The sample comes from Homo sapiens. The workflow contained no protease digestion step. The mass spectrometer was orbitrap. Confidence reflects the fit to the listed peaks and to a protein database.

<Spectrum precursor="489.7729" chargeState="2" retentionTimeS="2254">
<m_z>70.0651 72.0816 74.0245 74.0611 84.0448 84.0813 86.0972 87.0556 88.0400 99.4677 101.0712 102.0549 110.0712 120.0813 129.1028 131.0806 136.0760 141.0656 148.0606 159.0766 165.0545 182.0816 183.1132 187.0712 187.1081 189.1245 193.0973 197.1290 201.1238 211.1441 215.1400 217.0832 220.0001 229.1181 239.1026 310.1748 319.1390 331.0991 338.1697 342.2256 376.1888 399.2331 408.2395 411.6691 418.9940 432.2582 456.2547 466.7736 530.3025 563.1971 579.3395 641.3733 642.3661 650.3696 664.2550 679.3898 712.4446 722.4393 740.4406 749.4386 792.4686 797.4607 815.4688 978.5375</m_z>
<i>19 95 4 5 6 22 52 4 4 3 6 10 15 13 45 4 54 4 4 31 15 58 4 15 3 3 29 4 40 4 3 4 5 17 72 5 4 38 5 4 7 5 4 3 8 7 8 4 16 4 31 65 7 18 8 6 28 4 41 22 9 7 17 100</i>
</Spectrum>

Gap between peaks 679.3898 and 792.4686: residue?
For a gap of 113.0788, the match is leucine or isoleucine (L/I), with residue mass 113.0841.

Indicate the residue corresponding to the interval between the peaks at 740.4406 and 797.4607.
The spacing comes out at 57.0201. That corresponds to glycine (G), residue mass 57.0215.

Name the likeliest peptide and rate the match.
DAIRGKVGY
Estimated confidence: 0.99

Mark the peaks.
imm V: 72.0816
imm K-NH3: 84.0813
imm L/I: 86.0972
a1: 88.0400
imm Y: 136.0760
a2: 159.0766
y1: 182.0816
b2: 187.0712
y2: 239.1026
y3: 338.1697
internal RGK: 342.2256
b8^2: 399.2331
y8^2: 432.2582
b4: 456.2547
b6: 641.3733
y6: 679.3898
a7: 712.4446
b7-H2O: 722.4393
b7: 740.4406
y7: 792.4686
b8: 797.4607
precursor: 978.5375

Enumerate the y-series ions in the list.
y1, y2, y3, y6, y7 and y8.

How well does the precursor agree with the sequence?
The mass error is +1.9 ppm, as the calculated m/z is 489.7720.

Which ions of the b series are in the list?
b2, b4, b6, b7 and b8.

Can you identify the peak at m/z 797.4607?
m/z 797.4607: b8, the first 8 residues (DAIRGKVG), charge 1+.